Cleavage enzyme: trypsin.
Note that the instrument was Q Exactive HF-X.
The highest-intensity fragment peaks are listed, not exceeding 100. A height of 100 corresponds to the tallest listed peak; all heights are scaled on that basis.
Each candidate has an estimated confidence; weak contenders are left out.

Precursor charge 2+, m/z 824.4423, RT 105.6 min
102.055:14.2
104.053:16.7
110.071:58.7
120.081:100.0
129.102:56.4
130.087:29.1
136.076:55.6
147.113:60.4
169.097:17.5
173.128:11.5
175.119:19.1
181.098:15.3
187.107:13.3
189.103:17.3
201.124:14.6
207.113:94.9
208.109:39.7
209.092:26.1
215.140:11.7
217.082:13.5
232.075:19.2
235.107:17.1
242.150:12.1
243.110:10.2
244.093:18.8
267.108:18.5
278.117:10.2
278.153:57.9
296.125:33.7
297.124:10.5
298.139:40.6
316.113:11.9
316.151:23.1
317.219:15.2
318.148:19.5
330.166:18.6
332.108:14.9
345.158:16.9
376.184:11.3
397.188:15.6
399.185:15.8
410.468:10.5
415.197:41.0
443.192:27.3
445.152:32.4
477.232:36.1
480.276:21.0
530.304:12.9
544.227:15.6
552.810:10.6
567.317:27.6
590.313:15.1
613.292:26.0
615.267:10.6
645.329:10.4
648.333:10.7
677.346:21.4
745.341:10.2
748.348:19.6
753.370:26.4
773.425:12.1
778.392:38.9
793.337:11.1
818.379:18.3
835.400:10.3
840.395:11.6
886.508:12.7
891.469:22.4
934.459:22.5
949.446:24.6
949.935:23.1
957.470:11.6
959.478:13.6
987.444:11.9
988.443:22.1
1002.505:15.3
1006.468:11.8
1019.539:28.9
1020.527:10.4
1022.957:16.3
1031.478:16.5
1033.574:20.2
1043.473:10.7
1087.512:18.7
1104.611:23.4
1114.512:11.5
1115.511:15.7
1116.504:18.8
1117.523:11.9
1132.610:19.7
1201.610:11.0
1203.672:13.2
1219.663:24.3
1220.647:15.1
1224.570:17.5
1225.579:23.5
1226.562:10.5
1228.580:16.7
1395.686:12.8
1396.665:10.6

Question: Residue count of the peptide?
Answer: Its length is 15 residues.

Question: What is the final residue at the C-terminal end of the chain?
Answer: K (lysine).

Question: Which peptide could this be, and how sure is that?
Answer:
1) VSELSIQITSITNDK (almost certain, 99%)

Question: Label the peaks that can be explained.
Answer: 102.055 Imm-E; 129.102 y1-H2O; 130.087 y1-NH3; 147.113 y1; 169.097 b2-H2O; 187.107 b2; 298.139 b3-H2O; 316.151 b3; 376.184 y3; 477.232 y4; 590.313 y5; 677.346 y6; 778.392 y7; 891.469 y8; 1002.505 y9-NH3; 1019.539 y9; 1132.610 y10; 1219.663 y11

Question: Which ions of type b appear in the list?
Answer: b2 and b3.